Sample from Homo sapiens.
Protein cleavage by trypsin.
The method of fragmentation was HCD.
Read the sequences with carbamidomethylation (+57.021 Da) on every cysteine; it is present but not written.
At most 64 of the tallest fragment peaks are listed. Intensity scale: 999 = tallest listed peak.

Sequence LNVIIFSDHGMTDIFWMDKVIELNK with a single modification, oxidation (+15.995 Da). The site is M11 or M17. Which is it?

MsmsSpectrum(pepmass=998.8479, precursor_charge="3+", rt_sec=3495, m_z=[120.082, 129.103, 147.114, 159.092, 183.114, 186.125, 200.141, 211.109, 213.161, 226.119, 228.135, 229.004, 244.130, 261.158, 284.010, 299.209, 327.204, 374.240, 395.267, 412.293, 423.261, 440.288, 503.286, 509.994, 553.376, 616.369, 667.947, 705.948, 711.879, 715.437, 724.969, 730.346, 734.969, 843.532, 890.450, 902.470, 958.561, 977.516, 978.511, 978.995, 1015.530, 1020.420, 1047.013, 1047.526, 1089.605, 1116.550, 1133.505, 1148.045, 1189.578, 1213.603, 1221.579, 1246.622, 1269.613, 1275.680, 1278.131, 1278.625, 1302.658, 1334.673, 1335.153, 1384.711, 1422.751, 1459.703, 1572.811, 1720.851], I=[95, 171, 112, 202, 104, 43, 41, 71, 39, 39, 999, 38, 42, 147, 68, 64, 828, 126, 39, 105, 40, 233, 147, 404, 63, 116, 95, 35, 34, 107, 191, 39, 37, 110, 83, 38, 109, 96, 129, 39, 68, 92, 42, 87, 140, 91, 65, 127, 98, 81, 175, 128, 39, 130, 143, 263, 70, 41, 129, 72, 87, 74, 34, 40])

The modification is on M11: LNVIIFSDHGM[+15.9949]TDIFWMDKVIELNK. The assignment to M11 agrees with y9+ at 1089.605, y10+ at 1275.680 and y11+ at 1422.751, while the assignment to M17 does not.

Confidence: near certain
Fragment assignments:
147.114 y1+
261.158 y2+
374.240 y3+
503.286 y4+
616.369 y5+
715.437 y6+
843.532 y7+
958.561 y8+
1089.605 y9+
1275.680 y10+
1422.751 y11+
711.879 y11++
1047.013 y17++
1148.045 y19++
1221.579 y20++
1278.131 y21++
1334.673 y22++
228.135 b2+
327.204 b3+
440.288 b4+
553.376 b5+
1459.703 b13+
730.346 b13++
1246.622 b21++
129.103 y1-H2O+
244.130 y2-NH3+
1189.578 y20-CH4SO++
1269.613 y21-NH3++
211.109 b2-NH3+
423.261 b4-NH3+
200.141 a2+
299.209 a3+
412.293 a4+
977.516 precursor-CH4SO+++
213.161 internal-VI
120.082 imm. F
159.092 imm. W
1278.625 y21++ isotope